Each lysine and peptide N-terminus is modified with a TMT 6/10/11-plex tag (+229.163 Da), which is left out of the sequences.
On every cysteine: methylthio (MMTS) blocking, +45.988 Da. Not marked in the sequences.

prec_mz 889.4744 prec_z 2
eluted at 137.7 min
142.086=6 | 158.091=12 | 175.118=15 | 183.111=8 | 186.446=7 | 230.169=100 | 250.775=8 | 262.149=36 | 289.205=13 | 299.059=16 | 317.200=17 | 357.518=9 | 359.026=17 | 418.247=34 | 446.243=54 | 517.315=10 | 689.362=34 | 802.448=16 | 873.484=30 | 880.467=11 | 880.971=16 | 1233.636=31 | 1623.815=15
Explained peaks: 175.12 [y1], 262.15 [y2], 1233.64 [y12], 317.20 [b1], 446.24 [b2], 689.36 [b5], 802.45 [b6], 873.48 [b7], 158.09 [y1-NH3], 289.21 [a1], 418.25 [a2], 517.32 [a3], 880.47 [precursor-H2O++], 230.17 [cleaved tag], 880.97 [precursor-H2O++ isotope]
Peptide: SEVGSLALQSVSESR
Probability correct: 99%
Calculated mass: 1776.9420 Da
Intensity explained: 83%
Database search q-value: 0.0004
Protein: NGFI-A-binding protein 1 (Nab1, Q62722)
Protein positions: 144-158
Organism: Rattus norvegicus
Precursor neutral mass: 1776.934 Da

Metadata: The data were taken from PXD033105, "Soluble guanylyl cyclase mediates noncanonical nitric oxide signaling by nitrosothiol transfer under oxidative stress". The study's record names Mus musculus and Rattus norvegicus. The peptides come from proteins digested with trypsin. Spectrometer: Q Exactive HF.